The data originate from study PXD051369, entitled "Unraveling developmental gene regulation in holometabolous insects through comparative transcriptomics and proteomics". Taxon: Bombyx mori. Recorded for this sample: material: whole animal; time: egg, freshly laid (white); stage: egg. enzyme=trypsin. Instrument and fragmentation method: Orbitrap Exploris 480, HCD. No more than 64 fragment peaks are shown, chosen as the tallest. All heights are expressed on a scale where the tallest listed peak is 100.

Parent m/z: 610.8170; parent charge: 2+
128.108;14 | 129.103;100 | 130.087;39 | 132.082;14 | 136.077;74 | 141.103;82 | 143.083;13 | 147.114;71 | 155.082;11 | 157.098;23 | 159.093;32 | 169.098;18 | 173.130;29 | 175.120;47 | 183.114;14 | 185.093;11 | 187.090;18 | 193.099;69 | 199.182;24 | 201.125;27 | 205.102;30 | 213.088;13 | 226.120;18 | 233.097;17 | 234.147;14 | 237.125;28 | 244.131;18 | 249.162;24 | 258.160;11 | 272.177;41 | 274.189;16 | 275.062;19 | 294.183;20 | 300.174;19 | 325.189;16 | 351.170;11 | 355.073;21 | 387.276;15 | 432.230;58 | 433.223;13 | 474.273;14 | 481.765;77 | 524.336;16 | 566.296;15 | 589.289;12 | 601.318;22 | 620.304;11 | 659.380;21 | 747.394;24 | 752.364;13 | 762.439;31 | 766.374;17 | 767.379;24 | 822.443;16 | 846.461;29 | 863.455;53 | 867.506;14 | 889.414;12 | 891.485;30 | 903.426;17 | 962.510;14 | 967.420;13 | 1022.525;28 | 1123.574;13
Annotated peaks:
129.103 → y(1)-18
147.114 → y(1)
130.087 → y(1)-17
846.461 → y(8)
747.394 → y(7)
226.120 → b(3)-18
244.131 → b(3)
566.296 → y(11)-18(2+)
143.083 → b(2)
Peptide: AATMVDAATLEK (high, 90%)
Theoretical neutral mass: 1219.6118 Da; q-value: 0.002; Stretches of unproven order: D6-E11